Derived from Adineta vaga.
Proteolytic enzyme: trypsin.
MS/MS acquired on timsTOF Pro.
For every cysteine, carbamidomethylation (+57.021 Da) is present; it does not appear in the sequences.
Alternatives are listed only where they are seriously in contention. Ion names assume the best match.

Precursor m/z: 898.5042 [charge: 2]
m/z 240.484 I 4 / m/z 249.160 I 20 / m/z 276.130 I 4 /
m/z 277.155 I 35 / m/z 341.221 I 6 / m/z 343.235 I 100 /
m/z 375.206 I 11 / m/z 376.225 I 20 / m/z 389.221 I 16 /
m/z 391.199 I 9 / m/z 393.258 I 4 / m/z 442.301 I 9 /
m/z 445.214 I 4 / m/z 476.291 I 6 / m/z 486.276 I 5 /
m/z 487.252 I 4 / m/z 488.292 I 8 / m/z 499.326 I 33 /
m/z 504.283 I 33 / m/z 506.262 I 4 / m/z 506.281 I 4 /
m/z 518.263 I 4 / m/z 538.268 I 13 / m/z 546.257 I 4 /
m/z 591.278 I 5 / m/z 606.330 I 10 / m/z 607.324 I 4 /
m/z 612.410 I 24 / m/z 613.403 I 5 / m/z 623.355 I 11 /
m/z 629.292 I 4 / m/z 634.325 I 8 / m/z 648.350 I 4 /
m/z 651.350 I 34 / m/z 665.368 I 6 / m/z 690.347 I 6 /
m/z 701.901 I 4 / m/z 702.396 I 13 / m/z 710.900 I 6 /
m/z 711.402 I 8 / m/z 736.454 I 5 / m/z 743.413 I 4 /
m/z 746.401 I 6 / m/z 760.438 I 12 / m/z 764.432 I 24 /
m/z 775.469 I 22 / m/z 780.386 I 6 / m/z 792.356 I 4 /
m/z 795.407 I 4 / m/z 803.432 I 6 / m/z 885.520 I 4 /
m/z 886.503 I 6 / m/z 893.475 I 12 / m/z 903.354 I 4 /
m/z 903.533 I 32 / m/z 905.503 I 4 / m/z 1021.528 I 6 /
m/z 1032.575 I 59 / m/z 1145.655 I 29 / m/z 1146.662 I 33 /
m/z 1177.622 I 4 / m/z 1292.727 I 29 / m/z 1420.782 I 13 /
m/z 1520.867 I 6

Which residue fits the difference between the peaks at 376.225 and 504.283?
Observed 128.058, residue mass 128.059, matched to glutamine (Q).

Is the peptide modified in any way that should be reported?
No.

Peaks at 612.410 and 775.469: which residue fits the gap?
The step is 163.059; tyrosine (Y) has residue mass 163.063 and matches it.

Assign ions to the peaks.
249.160 [a2+] | 277.155 [b2+] | 343.235 [y3+] | 375.206 [VQF internal] | 376.225 [b3+] | 389.221 [QFI internal] | 391.199 [YVQ internal] | 442.301 [y4+] | 476.291 [a4+] | 486.276 [b4-H2O+] | 487.252 [b4-NH3+] | 499.326 [y5+] | 504.283 [b4+] | 518.263 [QFIE internal] | 538.268 [YVQF internal] | 612.410 [y6+] | 623.355 [a5+] | 634.325 [b5-NH3+] | 651.350 [b5+] | 701.901 [y12-H2O++] | 702.396 [y12-NH3++] | 710.900 [y12++] | 711.402 [y12++ 13C] | 760.438 [y13++] | 764.432 [b6+] | 775.469 [y7+] | 886.503 [y8-NH3+] | 893.475 [b7+] | 903.533 [y8+] | 1021.528 [b8+] | 1032.575 [y9+] | 1145.655 [y10+] | 1146.662 [y10+ 13C] | 1292.727 [y11+] | 1420.782 [y12+]

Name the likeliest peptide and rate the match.
LYVQFIEQYLGVPVK
ID confidence: 0.99

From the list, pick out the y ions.
y3, y4, y5, y6, y7, y8, y9, y10, y11, y12 and y13.

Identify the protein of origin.
Adenylosuccinate synthetase (XAT740_LOCUS10128, A0A814CK25, Adineta ricciae), residues 418 to 432; it is shared, with other genes numbering 6.